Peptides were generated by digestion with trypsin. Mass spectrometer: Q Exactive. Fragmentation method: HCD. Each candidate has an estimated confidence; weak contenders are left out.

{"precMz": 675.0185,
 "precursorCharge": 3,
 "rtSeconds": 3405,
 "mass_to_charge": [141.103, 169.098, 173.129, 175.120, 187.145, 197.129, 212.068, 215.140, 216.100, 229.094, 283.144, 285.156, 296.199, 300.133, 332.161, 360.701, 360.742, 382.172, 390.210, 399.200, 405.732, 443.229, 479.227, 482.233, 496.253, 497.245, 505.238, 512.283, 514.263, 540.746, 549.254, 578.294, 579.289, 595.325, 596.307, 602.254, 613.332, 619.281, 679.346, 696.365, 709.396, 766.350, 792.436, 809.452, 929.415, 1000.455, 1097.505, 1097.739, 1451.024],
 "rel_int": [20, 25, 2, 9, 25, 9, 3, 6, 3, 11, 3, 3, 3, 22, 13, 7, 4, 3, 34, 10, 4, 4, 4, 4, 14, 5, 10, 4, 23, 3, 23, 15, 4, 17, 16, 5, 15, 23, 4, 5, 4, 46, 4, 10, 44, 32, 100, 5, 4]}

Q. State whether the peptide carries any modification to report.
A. Nope.

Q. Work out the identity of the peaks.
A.
* 175.120 = y1 +R
* 390.210 = y3 +SQ
* 505.238 = y4 +D
* 619.281 = y5 +N
* 766.350 = y6 +F
* 929.415 = y7 +Y
* 1000.455 = y8 +A
* 1097.505 = y9 +P
* 549.254 = y9 2+
* 215.140 = b2 +TI
* 443.229 = b4 +NN
* 514.263 = b5 +A
* 613.332 = b6 +V
* 602.254 = y5-NH3
* 540.746 = y9-NH3 2+
* 197.129 = b2-H2O
* 496.253 = b5-H2O
* 595.325 = b6-H2O
* 596.307 = b6-NH3
* 709.396 = b7-NH3
* 809.452 = b8-H2O
* 187.145 = a2
* 141.103 = PA-CO internal
* 169.098 = PA internal
* 216.100 = SQ internal
* 229.094 = NN internal
* 285.156 = NAV internal
* 300.133 = NNA internal
* 332.161 = PAY internal
* 399.200 = NNAV internal
* 479.227 = PAYF internal

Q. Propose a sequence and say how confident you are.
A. TINNAVITVPAYFNDSQR (prob. 99%)

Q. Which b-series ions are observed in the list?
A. b2, b4, b5 and b6.

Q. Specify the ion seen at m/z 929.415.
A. The identity of the m/z 929.415 peak is y7: the last 7 residues (YFNDSQR), charge 1+.